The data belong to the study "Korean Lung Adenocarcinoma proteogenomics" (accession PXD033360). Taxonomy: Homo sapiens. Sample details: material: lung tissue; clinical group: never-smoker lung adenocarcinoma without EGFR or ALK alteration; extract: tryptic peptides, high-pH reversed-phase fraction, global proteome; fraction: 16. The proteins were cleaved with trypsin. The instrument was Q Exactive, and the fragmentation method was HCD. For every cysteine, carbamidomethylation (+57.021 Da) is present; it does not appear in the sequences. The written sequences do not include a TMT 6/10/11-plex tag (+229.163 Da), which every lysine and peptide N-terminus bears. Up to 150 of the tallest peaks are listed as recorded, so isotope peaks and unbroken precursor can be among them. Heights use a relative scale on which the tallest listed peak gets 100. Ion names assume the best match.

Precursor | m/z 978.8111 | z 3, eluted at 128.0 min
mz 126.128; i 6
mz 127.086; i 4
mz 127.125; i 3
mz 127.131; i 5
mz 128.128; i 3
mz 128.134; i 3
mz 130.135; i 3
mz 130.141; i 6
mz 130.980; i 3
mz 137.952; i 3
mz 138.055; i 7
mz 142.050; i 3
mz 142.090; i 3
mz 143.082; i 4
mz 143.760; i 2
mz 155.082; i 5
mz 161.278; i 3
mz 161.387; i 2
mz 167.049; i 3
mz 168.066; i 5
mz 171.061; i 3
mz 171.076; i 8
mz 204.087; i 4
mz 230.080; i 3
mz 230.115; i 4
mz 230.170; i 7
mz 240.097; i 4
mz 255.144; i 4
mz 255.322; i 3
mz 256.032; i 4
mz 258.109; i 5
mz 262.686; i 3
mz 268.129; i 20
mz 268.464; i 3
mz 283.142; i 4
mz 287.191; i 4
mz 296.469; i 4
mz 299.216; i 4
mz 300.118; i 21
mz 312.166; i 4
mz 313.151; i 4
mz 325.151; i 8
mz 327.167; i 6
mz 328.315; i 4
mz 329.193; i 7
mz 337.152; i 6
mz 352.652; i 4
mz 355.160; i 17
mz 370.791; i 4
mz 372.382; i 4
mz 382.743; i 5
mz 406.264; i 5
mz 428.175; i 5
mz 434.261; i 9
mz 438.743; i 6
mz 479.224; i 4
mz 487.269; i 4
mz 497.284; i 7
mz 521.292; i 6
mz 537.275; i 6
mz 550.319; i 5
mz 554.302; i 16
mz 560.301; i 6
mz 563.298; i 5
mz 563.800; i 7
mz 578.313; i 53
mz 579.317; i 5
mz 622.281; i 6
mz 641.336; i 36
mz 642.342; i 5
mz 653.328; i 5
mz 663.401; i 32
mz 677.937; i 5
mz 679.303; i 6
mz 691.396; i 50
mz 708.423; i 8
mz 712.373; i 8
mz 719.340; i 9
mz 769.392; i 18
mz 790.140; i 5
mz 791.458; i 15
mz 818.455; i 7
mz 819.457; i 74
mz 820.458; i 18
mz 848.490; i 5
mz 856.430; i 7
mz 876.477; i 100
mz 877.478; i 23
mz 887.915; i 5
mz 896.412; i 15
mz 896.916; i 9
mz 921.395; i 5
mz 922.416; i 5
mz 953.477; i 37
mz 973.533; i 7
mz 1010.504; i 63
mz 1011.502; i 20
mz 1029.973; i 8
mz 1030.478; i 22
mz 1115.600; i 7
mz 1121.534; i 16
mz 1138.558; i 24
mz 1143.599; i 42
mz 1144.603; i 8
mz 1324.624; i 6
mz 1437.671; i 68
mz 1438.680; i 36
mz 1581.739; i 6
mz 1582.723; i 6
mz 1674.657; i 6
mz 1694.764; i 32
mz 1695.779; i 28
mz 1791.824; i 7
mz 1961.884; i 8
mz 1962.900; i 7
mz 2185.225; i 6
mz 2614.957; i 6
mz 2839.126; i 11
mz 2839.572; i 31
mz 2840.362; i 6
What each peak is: reporter = 126.13, internal GP-CO = 127.09, reporter = 127.13, reporter = 127.13, reporter = 128.13, reporter = 128.13, reporter = 130.14, reporter = 130.14, internal P[+15.9949]G-CO = 143.08, internal GP = 155.08, internal P[+15.9949]G = 171.08, internal EQ-CO = 230.12, whole tag = 230.17, internal EQ-H2O = 240.10, y2-NH3+ = 255.14, internal EQ = 258.11, internal GPP[+15.9949] = 268.13, internal QGP = 283.14, b1+ = 287.19, internal P[+15.9949]GE = 300.12, y3-NH3+ = 312.17, internal PSGA = 313.15, internal GPP[+15.9949]G = 325.15, y3+ = 329.19, internal PP[+15.9949]GS = 355.16, a2+ = 406.26, internal P[+15.9949]GEQ = 428.18, b2+ = 434.26, y5+ = 497.28, b3+ = 521.29, y6-NH3+ = 537.28, a4+ = 550.32, y6+ = 554.30, b4-H2O+ = 560.30, b4+ = 578.31, b4+ isotope = 579.32, y7+ = 641.34, y7+ isotope = 642.34, a5+ = 663.40, b5+ = 691.40, y8+ = 712.37, y16++ = 719.34, y9+ = 769.39, a6+ = 791.46, b6+ = 819.46, b6+ isotope = 820.46, y10+ = 856.43, b7+ = 876.48, b7+ isotope = 877.48, y20++ = 896.41, y20++ isotope = 896.92, y11+ = 953.48, b8+ = 973.53, y12+ = 1010.50, y12+ isotope = 1011.50, y23++ = 1029.97, a10+ = 1115.60, y13-NH3+ = 1121.53, y13+ = 1138.56, b10+ = 1143.60, b10+ isotope = 1144.60, y15+ = 1324.62, y16+ = 1437.67, y16+ isotope = 1438.68, y18+ = 1581.74, y19+ = 1694.76, y19+ isotope = 1695.78, y20+ = 1791.82, y22+ = 1961.88, y22+ isotope = 1962.90
Proposed peptide: GFSGLQGPP[+15.9949]GPP[+15.9949]GSP[+15.9949]GEQGPSGASGPAGPR
Probability: 70%
Measured neutral mass: 2933.411 Da